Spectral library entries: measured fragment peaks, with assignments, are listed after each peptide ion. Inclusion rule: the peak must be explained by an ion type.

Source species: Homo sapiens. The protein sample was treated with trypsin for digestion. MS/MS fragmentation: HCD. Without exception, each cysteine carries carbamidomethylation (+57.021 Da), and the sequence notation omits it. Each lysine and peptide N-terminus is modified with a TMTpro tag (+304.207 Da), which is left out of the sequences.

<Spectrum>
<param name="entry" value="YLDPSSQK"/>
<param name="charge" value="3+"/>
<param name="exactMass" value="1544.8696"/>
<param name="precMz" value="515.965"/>
<moz>136.076 157.097 167.081 185.092 216.098 226.164 229.118 281.679 305.215 425.751 440.284 451.321 468.278 553.368 561.369 562.353 579.379 581.362 648.405 649.383 666.410 696.389 736.418 753.441 862.459 880.473</moz>
<rel>11 9 8 7 4 2 3 6 14 1 8 49 36 3 3 14 14 21 2 2 16 100 2 9 5 2</rel>
<ion>"Y immonium" "int. PS-CO" "int. PS-H2O" "int. PS" "int. SQ" "y1++" "int. LD" "y2-NH3++" "intact tag" "y5++" "a1+" "y1+" "b1+" "a2+" "y2-H2O+" "y2-NH3+" "y2+" "b2+" "y3-H2O+" "y3-NH3+" "y3+" "b3+" "y4-NH3+" "y4+" "b5-H2O+" "b5+"</ion>
</Spectrum>
Posterior probability: 0.99

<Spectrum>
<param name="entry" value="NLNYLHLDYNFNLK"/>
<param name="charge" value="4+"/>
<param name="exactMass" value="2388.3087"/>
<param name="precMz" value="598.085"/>
<moz>110.071 120.081 136.076 223.156 251.150 262.119 305.215 366.177 419.259 451.321 530.299 532.343 564.405 586.841 635.842 644.354 646.384 661.422 678.448 725.886 781.452 782.907 809.447 894.539 922.532</moz>
<rel>46 100 45 3 7 4 15 6 13 64 23 10 16 6 5 40 15 9 5 7 4 14 22 3 32</rel>
<ion>"H immonium" "F immonium" "Y immonium" "int. LH-CO" "int. LH" "int. NF" "intact tag" "int. HLD" "b1+" "y1+" "b6++" "b2+" "y2+" "b7++" "b8-NH3++" "b8++" "b3+" "y3-NH3+" "y3+" "b9++" "a4+" "b10++" "b4+" "a5+" "b5+"</ion>
</Spectrum>
Posterior probability: 0.99

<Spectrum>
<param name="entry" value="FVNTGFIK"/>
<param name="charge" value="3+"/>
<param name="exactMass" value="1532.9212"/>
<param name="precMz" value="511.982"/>
<moz>120.081 282.705 305.215 424.288 451.321 452.283 523.356 551.351 564.404 637.399 665.394 711.472 766.442 768.492 805.451 806.441 823.463 942.535 970.532</moz>
<rel>100 2 13 8 88 45 5 48 42 3 24 8 7 4 5 4 31 5 5</rel>
<ion>"F immonium" "y2++" "intact tag" "a1+" "y1+" "b1+" "a2+" "b2+" "y2+" "a3+" "b3+" "y3+" "b4+" "y4+" "b5-H2O+" "b5-NH3+" "b5+" "a6+" "b6+"</ion>
</Spectrum>
Posterior probability: 0.99